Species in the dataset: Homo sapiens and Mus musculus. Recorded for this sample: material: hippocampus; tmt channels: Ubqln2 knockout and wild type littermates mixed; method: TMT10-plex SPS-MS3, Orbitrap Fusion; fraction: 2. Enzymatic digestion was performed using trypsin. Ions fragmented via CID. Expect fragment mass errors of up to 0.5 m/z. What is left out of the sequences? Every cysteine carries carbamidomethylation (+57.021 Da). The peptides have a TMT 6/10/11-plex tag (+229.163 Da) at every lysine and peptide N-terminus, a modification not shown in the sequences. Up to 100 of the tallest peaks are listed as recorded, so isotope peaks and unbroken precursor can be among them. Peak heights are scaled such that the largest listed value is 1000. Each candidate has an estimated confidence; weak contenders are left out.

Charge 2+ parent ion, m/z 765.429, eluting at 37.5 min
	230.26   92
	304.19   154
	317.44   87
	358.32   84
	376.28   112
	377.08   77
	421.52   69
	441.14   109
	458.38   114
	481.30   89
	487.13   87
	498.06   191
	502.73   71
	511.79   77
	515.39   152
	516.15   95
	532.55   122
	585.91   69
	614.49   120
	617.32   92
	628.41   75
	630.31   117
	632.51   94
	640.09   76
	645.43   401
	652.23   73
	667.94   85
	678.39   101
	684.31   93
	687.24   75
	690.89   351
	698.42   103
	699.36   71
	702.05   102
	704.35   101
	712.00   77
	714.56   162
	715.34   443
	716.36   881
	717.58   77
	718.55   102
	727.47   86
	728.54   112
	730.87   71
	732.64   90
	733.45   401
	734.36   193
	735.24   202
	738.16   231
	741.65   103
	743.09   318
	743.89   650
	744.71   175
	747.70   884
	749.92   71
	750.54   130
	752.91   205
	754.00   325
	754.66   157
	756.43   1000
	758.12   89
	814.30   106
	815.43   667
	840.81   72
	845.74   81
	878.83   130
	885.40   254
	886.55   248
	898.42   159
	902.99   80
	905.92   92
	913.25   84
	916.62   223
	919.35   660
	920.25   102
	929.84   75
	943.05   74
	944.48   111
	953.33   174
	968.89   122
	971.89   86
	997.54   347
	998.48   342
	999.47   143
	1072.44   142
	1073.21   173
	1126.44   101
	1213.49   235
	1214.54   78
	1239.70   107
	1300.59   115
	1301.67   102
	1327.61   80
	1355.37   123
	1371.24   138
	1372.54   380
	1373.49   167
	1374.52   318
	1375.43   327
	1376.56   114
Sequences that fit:
1. SSQLAVTVGPGER (prob. 0.99)
Molecular formula: C62[13C]4H113N18[15N]O22
Measured neutral mass: 1528.843 Da
Termini: one end was not made by the enzyme
Marked peaks:
| m/z | ion |
|---|---|
| 756.43 | p-18^2 |
| 716.36 | b5 |
| 815.43 | b6 |
| 715.34 | y7 |
| 645.43 | b4 |
| 997.54 | b8-18 |
| 998.48 | y10 |
| 885.40 | y9 |
| 1213.49 | y12 |
| 916.62 | b7 |
| 898.42 | b7-18 |
| 304.19 | y2 |
| 999.47 | y10 13C |
| 1072.44 | b9 |
| 376.28 | a2 |
| 441.14 | y4-17 |
| 814.30 | y8 |
| 698.42 | b5-18 |
| 1126.44 | y11 |
| 617.32 | a4 |
| 358.32 | y7^2 |
| 1327.61 | a12 |
| 1214.54 | y12 13C |
| 628.41 | b4-17 |